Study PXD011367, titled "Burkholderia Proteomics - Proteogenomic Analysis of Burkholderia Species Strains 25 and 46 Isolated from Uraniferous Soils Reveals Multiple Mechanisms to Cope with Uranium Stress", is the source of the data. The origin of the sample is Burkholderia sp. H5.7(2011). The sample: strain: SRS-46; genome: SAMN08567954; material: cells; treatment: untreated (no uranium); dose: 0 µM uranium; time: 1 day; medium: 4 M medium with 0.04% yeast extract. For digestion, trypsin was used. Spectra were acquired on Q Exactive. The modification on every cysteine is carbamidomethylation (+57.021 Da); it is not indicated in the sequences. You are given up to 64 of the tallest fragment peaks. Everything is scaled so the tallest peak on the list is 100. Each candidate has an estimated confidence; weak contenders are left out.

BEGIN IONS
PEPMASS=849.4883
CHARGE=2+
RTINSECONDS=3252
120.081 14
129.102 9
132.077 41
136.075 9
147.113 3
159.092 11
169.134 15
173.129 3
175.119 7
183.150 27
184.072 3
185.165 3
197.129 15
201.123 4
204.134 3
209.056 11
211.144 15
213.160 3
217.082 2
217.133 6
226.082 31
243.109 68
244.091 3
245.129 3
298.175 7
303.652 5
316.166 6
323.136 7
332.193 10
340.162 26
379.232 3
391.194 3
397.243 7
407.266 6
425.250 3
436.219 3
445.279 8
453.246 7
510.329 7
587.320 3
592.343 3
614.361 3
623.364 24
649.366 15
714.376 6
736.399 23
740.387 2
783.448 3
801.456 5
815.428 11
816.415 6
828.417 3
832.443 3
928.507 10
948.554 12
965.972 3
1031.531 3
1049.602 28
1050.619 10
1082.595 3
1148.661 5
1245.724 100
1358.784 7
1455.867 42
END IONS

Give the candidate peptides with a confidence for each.
  NQPLPVTVLSGFLGAGK [confident]

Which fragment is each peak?
  120.081 immonium F
  129.102 y1-H2O
  147.113 y1
  169.134 internal PV-CO
  173.129 internal VT-CO
  183.150 internal PL-CO
  185.165 internal VL-CO
  197.129 internal PV
  201.123 internal VT
  204.134 y2
  211.144 internal PL
  213.160 internal VL
  226.082 b2-NH3
  243.109 b2
  298.175 internal PVT
  323.136 b3-NH3
  332.193 y4
  340.162 b3
  397.243 internal PVTV
  407.266 internal PLPV
  425.250 y9^2+
  436.219 b4-NH3
  445.279 y5
  453.246 b4
  510.329 internal PVTVL
  592.343 y6
  614.361 y13-H2O^2+
  623.364 y13^2+
  649.366 b6
  736.399 y8
  948.554 y10
  1049.602 b10
  1148.661 y12
  1245.724 y13
  1455.867 y15

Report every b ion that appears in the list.
b2, b3, b4, b6 and b10.

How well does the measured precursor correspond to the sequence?
The calculated m/z equals 849.4829; accordingly, the error equals +6.4 ppm.

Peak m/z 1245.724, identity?
The ion observed at m/z 1245.724 is y13. It represents the last 13 residues (PVTVLSGFLGAGK), charge 1+.

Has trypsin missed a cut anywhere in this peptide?
There are none.